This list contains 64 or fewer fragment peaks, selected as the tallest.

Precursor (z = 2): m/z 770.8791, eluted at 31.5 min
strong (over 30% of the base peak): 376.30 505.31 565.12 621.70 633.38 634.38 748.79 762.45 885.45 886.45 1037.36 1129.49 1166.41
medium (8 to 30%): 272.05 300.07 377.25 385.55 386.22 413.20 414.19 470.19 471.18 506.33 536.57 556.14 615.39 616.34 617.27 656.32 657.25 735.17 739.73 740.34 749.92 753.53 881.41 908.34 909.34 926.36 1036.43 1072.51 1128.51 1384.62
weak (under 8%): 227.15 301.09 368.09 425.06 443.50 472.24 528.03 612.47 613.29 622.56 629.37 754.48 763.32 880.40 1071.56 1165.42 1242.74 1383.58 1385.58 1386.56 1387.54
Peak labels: 565.12 y7^2+; 633.38 y3; 885.45 y5; 505.31 y2; 621.70 y8^2+; 376.30 y1; 413.20 b3; 300.07 b2; 506.33 y2 13C; 470.19 b4; 616.34 y3-NH3; 908.34 b7; 1128.51 y7; 536.57 y6^2+; 1036.43 b8; 377.25 y1 13C; 272.05 a2; 617.27 y3-NH3 13C; 656.32 b5; 414.19 b3 13C; 615.39 y3-H2O; 443.50 y5^2+; 612.47 y8-H2O^2+; 1165.42 b9; 1071.56 y6; 880.40 a7
Sequence: C[+125.0477]ALGWDHQEK[+229.1629] (prob. 0.99)
Modified residues: N-ethylmaleimide on C1 and a TMT 6/10/11-plex tag on K10
Formula: C65[13C]4H102N17[15N]O20S
Mass error: +6.1 ppm
Matched intensity: 47%
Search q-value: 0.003
Source protein: Src substrate cortactin (Cttn, Q60598)
Position in protein: 246-255
Protein's organism: Mus musculus
Observed mass: 1539.744 Da
Residues the ladder does not order: C1-A2, D6-H7

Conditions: The sample under study is from Mus musculus. Protein digestion was performed with trypsin. Data were collected with CID fragmentation on LTQ Orbitrap Velos. Fragment tolerance: 0.5 m/z.